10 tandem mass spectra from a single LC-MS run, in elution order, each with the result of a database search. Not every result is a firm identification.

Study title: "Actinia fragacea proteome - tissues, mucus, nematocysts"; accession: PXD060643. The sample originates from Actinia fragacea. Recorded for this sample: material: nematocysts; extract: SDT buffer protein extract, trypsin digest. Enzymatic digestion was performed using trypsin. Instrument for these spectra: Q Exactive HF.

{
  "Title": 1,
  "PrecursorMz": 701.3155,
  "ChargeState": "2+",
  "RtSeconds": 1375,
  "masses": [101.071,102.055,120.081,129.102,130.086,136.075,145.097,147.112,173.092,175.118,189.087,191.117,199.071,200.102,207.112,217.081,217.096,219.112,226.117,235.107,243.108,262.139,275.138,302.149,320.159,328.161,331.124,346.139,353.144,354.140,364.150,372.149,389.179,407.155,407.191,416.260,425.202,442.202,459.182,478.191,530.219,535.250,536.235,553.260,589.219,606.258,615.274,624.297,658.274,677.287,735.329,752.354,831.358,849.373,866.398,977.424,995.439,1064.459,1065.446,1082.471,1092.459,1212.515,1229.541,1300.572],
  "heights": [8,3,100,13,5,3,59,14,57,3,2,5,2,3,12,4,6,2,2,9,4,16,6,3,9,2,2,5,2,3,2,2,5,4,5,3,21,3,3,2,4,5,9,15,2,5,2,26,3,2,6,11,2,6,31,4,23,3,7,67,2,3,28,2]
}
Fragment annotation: nothing assigned
Best candidate: unassigned

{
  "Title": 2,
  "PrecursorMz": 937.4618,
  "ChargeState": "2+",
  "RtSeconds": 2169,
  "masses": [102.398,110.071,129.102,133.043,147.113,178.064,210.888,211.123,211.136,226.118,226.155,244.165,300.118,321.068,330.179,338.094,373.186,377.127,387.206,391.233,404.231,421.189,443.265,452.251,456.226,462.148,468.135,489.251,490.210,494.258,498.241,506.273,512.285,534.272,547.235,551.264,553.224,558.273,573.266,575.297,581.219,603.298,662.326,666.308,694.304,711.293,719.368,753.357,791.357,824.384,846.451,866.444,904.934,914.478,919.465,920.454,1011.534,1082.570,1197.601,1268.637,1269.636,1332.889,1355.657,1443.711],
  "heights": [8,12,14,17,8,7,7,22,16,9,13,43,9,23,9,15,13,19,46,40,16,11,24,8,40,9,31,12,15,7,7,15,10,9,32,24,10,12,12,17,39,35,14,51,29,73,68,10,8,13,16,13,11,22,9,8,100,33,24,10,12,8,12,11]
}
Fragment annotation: 110.071 immonium H; 506.273 y9²⁺; 914.478 y8; 1011.534 y9; 1082.570 y10; 1197.601 y11; 1268.637 y12; 1269.636 y12+i; 1355.657 y13
Best candidate: LSTESSADAPPGHIFSTR picked at isotope +1, strong
Backbone bonds with an ion: 6 of 17 | Protein: Protein mono-ADP-ribosyltransferase PARP12-like (LOC116300153, A0A6P8I9U6)

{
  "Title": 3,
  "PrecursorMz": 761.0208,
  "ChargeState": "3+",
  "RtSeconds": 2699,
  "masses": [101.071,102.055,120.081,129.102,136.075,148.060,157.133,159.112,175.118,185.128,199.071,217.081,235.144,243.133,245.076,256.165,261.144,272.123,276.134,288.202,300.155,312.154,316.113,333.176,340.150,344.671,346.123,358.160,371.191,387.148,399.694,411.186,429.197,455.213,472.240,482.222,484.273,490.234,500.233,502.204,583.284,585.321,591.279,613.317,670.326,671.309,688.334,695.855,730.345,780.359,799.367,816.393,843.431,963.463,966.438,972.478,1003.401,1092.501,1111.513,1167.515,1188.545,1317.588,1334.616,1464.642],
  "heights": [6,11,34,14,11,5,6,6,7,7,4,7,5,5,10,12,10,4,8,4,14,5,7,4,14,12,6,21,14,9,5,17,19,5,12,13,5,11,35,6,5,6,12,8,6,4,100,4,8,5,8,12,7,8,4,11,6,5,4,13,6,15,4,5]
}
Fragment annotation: 101.071 immonium Q; 102.055 immonium E; 120.081 immonium F; 175.118 y1; 199.071 int(ES-H2O); 217.081 int(ES); 243.133 int(LE); 276.134 int(FQ); 344.671 y7²⁺; 346.123 int(ESE); 399.694 y8-H2O²⁺; 490.234 y5; 583.284 b6; 591.279 y6; 670.326 y7-H2O; 671.309 y7-NH3; 688.334 y7; 730.345 b7; 799.367 y8-NH3; 816.393 y8; 843.431 b8; 963.463 y9; 972.478 b9; 1092.501 y10; 1188.545 b11; 1317.588 b12; 1464.642 b13
Best candidate: KPGDNAFLESEEFQPTGSNGR picked at isotope +1, very strong
Backbone bonds with an ion: 11 of 20 | Protein: MAM and LDL-receptor class A domain-containing protein 2-like (LOC116297172, A0A6P8I808)

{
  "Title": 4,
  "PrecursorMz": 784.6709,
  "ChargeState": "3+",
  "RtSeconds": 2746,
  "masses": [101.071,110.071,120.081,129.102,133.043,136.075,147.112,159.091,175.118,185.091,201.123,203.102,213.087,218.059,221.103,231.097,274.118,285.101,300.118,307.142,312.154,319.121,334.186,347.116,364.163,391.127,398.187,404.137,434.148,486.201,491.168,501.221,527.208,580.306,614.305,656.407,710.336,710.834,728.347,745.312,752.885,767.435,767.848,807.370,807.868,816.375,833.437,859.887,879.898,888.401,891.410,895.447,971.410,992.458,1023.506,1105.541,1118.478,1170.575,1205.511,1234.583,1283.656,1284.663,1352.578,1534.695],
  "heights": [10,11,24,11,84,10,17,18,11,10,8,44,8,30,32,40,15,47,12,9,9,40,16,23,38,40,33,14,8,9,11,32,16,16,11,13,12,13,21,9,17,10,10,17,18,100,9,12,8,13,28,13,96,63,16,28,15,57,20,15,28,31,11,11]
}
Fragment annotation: 101.071 immonium Q; 110.071 immonium H; 129.102 y1-H2O; 133.043 immonium C(cam); 136.075 immonium Y; 147.112 y1; 159.091 immonium W; 185.091 int(SP); 203.102 a2; 213.087 b2-H2O; 218.059 int(GC[Carbamidomethyl]); 231.097 b2; 300.118 int(SPN[Deamidated]); 307.142 y2; 319.121 int(C[Carbamidomethyl]W-CO); 347.116 int(C[Carbamidomethyl]W); 364.163 y3; 391.127 b3; 404.137 int(C[Carbamidomethyl]WG); 491.168 int(C[Carbamidomethyl]WGS); 501.221 y4; 527.208 int(PN[Deamidated]GQE); 614.305 y5; 710.336 y12²⁺; 710.834 y12²⁺+i; 728.347 y6; 767.848 y13²⁺; 807.370 y14-H2O²⁺; 807.868 y14-NH3²⁺; 816.375 y14²⁺; 859.887 y15²⁺; 888.401 y16²⁺; 891.410 y7; 992.458 y8; 1105.541 y9; 1234.583 y10; 1534.695 y13
Best candidate: TEC[Carbamidomethyl]WGSPN[Deamidated]GQEITYNLHGC[Carbamidomethyl]K, strong
Backbone bonds with an ion: 17 of 19

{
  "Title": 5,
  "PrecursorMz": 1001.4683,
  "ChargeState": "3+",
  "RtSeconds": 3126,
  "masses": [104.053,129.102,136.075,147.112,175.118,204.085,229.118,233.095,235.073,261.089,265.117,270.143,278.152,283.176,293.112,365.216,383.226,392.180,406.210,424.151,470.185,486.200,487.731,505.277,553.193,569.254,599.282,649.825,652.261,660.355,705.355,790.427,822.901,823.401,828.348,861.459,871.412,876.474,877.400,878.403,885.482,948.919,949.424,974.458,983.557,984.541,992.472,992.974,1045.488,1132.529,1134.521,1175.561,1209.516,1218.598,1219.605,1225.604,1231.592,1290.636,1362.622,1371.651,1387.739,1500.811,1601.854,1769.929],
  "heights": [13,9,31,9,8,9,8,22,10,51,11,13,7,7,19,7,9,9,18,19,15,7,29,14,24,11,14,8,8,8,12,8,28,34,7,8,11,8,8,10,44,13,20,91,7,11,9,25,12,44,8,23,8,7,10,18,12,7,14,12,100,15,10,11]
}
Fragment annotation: 104.053 immonium M; 129.102 y1-H2O; 136.075 immonium Y; 147.112 y1; 229.118 int(EV); 233.095 a2; 261.089 b2; 265.117 int(TY); 293.112 int(EY); 392.180 int(YEV); 406.210 y3; 424.151 b3; 470.185 int(PGDAE); 487.731 y9²⁺; 505.277 y4; 553.193 b4; 569.254 int(PGDAEV); 652.261 b5; 705.355 y6; 877.400 y8; 878.403 y8+i; 974.458 y9; 1045.488 y10; 1132.529 y11; 1175.561 y22²⁺; 1209.516 b10; 1231.592 y12
Best candidate: MEYEVSANERPVTTYVSAPGDAEVMQK picked at isotope +1, very strong
Backbone bonds with an ion: 14 of 26 | Protein: RILP-like protein 1 (LOC116290751, A0A6P8HM50)

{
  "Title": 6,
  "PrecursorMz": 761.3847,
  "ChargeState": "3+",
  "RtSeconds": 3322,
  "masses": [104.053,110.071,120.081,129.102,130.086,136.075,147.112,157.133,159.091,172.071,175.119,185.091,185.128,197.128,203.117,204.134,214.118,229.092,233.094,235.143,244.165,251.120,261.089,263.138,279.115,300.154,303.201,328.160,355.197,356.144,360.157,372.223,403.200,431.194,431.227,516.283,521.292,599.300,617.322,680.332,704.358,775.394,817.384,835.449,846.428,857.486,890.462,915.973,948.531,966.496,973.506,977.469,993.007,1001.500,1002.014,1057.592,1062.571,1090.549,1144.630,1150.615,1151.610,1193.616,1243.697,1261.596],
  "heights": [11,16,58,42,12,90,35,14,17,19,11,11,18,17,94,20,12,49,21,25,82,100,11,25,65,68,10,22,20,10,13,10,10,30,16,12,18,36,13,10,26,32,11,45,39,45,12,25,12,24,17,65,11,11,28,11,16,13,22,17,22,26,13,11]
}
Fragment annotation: 104.053 immonium M; 110.071 immonium H; 120.081 immonium F; 129.102 y1-H2O; 130.086 y1-NH3; 136.075 immonium Y; 147.112 y1; 244.165 y2; 251.120 a2; 279.115 b2; 300.154 y5²⁺; 355.197 y3-H2O; 356.144 int(PEE); 599.300 y5; 890.462 y7; 993.007 y18-NH3²⁺; 1001.500 y18²⁺; 1150.615 y9; 1151.610 y9+i
Best candidate: FMATGGLDSHIFIYKPEEPK picked at isotope +2, strong
Backbone bonds with an ion: 6 of 19 | Protein: Actin-interacting protein 1 (LOC116298675, A0A6P8ICY5)

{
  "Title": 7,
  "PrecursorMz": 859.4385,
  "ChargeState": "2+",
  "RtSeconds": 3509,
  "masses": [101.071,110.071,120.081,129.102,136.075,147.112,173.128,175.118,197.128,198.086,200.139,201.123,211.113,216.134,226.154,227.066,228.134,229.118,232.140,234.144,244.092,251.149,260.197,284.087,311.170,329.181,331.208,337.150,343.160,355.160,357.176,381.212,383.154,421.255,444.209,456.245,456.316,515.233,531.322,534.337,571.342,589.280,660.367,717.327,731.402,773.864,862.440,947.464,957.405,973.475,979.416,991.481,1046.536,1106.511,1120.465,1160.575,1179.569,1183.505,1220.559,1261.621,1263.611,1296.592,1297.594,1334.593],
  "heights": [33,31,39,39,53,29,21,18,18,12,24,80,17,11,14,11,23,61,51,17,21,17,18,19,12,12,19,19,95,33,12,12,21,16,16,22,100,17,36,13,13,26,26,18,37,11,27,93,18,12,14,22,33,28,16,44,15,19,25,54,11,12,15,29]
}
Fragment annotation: 129.102 y1-H2O; 147.112 y1; 201.123 a2; 229.118 b2; 260.197 y2; 311.170 int(NLT-H2O); 329.181 int(NLT); 343.160 b3; 456.245 b4; 456.316 y4; 571.342 y5; 947.464 y9; 1046.536 y10; 1160.575 y11; 1261.621 y12
Best candidate: DLNLTNVSSSDDPVLK picked at isotope +1, very strong
Backbone bonds with an ion: 10 of 15 | Protein: Uncharacterized protein LOC116289321 (LOC116289321, A0A6P8HHI5)

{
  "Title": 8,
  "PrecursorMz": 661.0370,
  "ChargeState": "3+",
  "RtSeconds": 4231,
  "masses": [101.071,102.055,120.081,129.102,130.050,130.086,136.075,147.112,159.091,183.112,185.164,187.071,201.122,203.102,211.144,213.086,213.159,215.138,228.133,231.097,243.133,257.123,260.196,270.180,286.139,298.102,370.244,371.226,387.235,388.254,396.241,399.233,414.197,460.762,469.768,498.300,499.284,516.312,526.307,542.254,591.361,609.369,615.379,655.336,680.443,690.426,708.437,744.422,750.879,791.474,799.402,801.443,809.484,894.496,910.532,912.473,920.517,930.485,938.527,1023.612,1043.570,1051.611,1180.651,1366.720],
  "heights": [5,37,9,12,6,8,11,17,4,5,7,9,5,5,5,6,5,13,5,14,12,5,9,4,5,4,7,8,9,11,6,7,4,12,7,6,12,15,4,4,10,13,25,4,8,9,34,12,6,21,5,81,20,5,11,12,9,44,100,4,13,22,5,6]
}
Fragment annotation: nothing assigned
Best candidate: unassigned

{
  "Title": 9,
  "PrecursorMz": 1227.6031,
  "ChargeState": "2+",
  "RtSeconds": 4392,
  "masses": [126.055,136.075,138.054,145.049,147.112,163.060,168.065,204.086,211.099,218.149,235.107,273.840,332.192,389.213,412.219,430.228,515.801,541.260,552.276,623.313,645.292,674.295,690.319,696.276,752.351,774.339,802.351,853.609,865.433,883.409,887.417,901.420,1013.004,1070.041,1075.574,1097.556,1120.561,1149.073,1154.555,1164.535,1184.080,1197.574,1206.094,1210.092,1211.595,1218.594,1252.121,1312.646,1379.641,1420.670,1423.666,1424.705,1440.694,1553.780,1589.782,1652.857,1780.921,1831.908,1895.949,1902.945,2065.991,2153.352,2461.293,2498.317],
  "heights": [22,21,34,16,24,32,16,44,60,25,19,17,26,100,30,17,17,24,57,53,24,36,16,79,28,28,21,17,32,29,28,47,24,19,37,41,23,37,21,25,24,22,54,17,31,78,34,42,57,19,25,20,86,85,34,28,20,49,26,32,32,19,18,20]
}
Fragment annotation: nothing assigned
Best candidate: no peptide assigned

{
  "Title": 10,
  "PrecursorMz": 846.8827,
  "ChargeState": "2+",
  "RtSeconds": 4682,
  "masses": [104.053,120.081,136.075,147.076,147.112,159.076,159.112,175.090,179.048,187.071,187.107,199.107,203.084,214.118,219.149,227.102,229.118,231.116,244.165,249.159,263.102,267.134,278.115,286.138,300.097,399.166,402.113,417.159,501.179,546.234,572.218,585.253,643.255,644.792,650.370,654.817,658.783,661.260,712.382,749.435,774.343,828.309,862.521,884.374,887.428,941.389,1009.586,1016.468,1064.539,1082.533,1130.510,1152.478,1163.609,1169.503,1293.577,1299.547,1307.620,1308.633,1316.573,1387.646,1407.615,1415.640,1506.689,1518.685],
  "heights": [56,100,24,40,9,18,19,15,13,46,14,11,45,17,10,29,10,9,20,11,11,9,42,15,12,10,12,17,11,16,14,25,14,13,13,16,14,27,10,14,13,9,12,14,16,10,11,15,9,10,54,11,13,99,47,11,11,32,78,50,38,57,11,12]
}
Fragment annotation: 104.053 immonium M; 120.081 immonium F; 136.075 immonium Y; 147.076 y2; 159.076 a2; 175.090 int(MA-CO); 187.071 b2; 203.084 int(MA); 214.118 int(VN); 229.118 int(EV); 231.116 int(VM); 278.115 y3; 286.138 b3; 643.255 y6-H2O; 661.260 y6; 774.343 y7; 887.428 y8; 1016.468 y9; 1130.510 y10; 1152.478 b10-NH3; 1169.503 b10; 1293.577 y11; 1299.547 b11-NH3; 1316.573 b11; 1387.646 a12; 1407.615 y12; 1415.640 b12; 1506.689 y13
Best candidate: GEVNYNELIDFVMAG with a sodium ion in place of a proton (+21.982 Da); the site is not settled, strong
Protein: Myosin-2 essential light chain-like (LOC116306524, A0A6P8J4P7)